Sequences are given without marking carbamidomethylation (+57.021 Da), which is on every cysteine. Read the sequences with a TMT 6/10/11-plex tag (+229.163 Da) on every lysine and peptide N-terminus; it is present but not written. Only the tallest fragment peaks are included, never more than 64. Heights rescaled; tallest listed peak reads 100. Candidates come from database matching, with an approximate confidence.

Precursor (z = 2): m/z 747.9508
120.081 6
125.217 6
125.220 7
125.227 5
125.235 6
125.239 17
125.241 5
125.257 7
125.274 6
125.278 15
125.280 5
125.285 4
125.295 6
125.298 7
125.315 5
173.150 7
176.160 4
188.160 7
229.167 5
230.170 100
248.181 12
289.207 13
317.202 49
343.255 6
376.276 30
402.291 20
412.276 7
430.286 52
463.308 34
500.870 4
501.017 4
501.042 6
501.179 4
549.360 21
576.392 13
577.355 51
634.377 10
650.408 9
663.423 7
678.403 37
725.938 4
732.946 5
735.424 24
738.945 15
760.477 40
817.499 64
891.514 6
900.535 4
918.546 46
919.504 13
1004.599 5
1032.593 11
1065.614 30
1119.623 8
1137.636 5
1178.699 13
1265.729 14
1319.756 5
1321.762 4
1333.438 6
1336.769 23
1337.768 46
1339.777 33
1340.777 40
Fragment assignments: 376.276 is y1+ +K, 463.308 is y2+ +S, 576.392 is y3+ +L, 663.423 is y4+ +S, 760.477 is y5+ +P, 817.499 is y6+ +G, 918.546 is y7+ +T, 1065.614 is y8+ +F, 1178.699 is y9+ +L, 317.202 is b1+ +S, 430.286 is b2+ +L, 577.355 is b3+ +F, 678.403 is b4+ +T, 735.424 is b5+ +G, 919.504 is b7+ +PS, 1032.593 is b8+ +L, 1119.623 is b9+ +S, 900.535 is y7-H2O+, 412.276 is b2-H2O+, 289.207 is a1+, 402.291 is a2+, 549.360 is a3+, 650.408 is a4+, 891.514 is a7+, 1004.599 is a8+, 738.945 is prec-H2O++, 120.081 is imm. F, 230.170 is whole tag
Likeliest peptide: SLFTGPSLSK [99%]
Modifications: only the fixed ones
Error: +0.8 ppm
Explained intensity: 67%
Backbone bonds with an ion: 9 of 9
Precursor neutral mass: 1493.887 Da

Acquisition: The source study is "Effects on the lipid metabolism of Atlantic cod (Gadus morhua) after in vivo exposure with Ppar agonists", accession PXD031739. The specimen is from Gadus morhua. Sample details: material: liver. Digestion enzyme: trypsin. Instrument: Q Exactive, HCD.